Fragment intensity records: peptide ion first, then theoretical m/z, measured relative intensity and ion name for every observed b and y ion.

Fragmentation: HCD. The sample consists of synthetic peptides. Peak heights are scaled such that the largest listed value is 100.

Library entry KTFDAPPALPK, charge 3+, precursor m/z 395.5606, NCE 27
147.1128 6 y1
230.1499 2 b2
244.1656 58 y2
246.6263 1 b4++
263.1734 7 y5++
282.1448 1 b5++
311.6998 33 y6++
330.6712 2 b6++
357.2496 11 y3
377.2183 5 b3
428.2867 11 y4
492.2453 30 b4
525.3395 100 y5
563.2824 82 b5
622.3923 22 y6
660.3351 4 b6
828.4250 1 b8

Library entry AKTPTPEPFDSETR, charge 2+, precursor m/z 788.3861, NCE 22
175.1190 3 y1
200.1394 53 b2
276.1666 20 y2
301.1870 56 b3
398.2398 2 b4
405.2092 2 y3
492.2412 26 y4
499.2875 12 b5
539.2460 20 y9++
589.7698 4 y10++
638.2962 68 y11++
688.8201 100 y12++
725.3828 8 b7
752.8676 4 y13++
851.3893 18 y7
980.4319 2 y8
1077.4847 42 y9
1084.5310 19 b10
1178.5323 5 y10
1275.5852 100 y11
1300.6056 14 b12
1376.6328 23 y12

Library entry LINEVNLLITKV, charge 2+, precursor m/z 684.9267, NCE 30
118.0863 1 y1
227.1754 53 b2
246.1812 27 y2
341.2183 31 b3
347.2289 38 y3
460.3130 26 y4
470.2609 17 b4
569.3293 9 b5
571.8426 2 y10++
573.3970 19 y5
628.3846 2 y11++
683.3723 17 b6
686.4811 9 y6
796.4564 17 b7
800.5240 38 y7
899.5924 33 y8
909.5404 6 b8
1022.6245 1 b9
1028.6350 19 y9
1123.6721 1 b10
1142.6780 100 y10
1255.7620 4 y11

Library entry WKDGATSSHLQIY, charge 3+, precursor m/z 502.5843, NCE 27
182.0812 67 y1
295.1652 9 y2
315.1815 6 b2
330.1610 1 b6++
430.2085 3 b3
485.7225 8 b9++
542.2645 16 b10++
558.2671 3 b5
606.2938 100 b11++
659.3148 1 b6
662.8359 28 b12++
746.3468 1 b7
760.3988 1 y6
833.3788 1 b8
847.4308 1 y7
970.4377 2 b9
1083.5217 4 b10
1211.5803 1 b11

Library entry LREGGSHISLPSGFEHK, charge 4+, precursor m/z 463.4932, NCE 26
142.5895 3 y2++
147.1128 11 y1
207.1108 6 y3++
280.6450 9 y4++
284.1717 13 y2
309.1557 20 y5++
369.1881 35 b7++
399.2350 1 b3
401.1981 44 y7++
412.2228 4 b12+++
413.2143 14 y3
417.8875 5 y11+++
425.7301 27 b8++
431.2299 2 b13+++
457.7402 4 y8++
469.2462 89 b9++
501.2562 5 y9++
513.2780 5 b5
525.7881 100 b10++
527.9267 2 y15+++
557.7982 6 y10++
560.2827 19 y4
568.9532 8 b16+++
574.3146 4 b11++
579.9604 2 y16+++
600.3100 11 b6
617.3042 59 y5
617.8306 5 b12++
626.3276 2 y11++
646.3413 16 b13++
704.3362 45 y6
719.8755 2 b14++
737.3689 15 b7
784.3968 5 b15++
801.3890 18 y7
850.4530 3 b8
1050.5691 4 b10